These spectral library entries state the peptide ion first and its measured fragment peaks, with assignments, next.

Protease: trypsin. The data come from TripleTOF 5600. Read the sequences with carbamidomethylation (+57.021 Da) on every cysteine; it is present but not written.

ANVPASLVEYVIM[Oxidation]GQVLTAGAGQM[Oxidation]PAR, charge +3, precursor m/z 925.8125
(1687.869 316) <b16>
(1588.813 110) <b15>
(1403.751 139)
(1403.700 89) <b13>
(1246.649 197)
(1217.117 89)
(1143.622 173)
(1143.593 159) <b11>
(1088.576 251)
(1088.547 333) <y11>
(1051.054 95)
(1044.554 86)
(1044.523 95) <b10>
(1024.557 98) <y11-CH4SO>
(1015.546 98)
(978.517 112)
(978.028 280)
(975.494 162)
(975.466 201) <y10>
(951.515 86)
(911.468 112) <y10-CH4SO>
(874.443 130)
(874.413 344) <y9>
(804.403 131)
(803.416 130)
(803.382 1000) <y8>
(760.392 85)
(752.434 110) <b8>
(746.360 209) <y7>
(739.406 89)
(739.379 197) <y8-CH4SO>
(675.328 560) <y6>
(653.362 165) <b7>
(618.303 130) <y5>
(611.334 108)
(490.261 102)
(490.235 108) <y4>
(343.208 328) <y3>
(285.155 219) <b3>
(186.087 136) <b2>
Confidence: high, 99%

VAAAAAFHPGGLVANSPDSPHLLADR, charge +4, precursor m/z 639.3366
(2384.231 1000) <y24>
(1391.718 183)
(1277.648 711)
(1268.158 213)
(1120.594 426)
(1120.585 434) <y10>
(947.500 99)
(937.468 102)
(908.481 307) <y8>
(822.436 122) <y16-H2O²⁺>
(821.469 277) <y7>
(819.089 122) <y25³⁺>
(789.747 111)
(772.081 122)
(771.726 130) <y23³⁺>
(762.396 99)
(748.059 183) <y22³⁺>
(724.719 122)
(724.428 122)
(724.369 122) <y21³⁺>
(619.335 92)
(605.981 122) <y18³⁺>
(587.352 152) <y5>
(569.294 243)
(498.246 244)
(474.273 304) <y4>
(455.253 130) <b6>
(427.215 122)
(361.199 122) <b8-H2O²⁺>
(339.112 182)
(325.189 122) <int PGGL>
(323.121 216)
(299.198 100)
(297.190 182)
(285.140 213)
(242.156 164)
(235.117 130) <int HP>
(175.119 155) <y1>
(171.111 430) <b2>
(143.116 191) <a2>
Confidence: high, 99%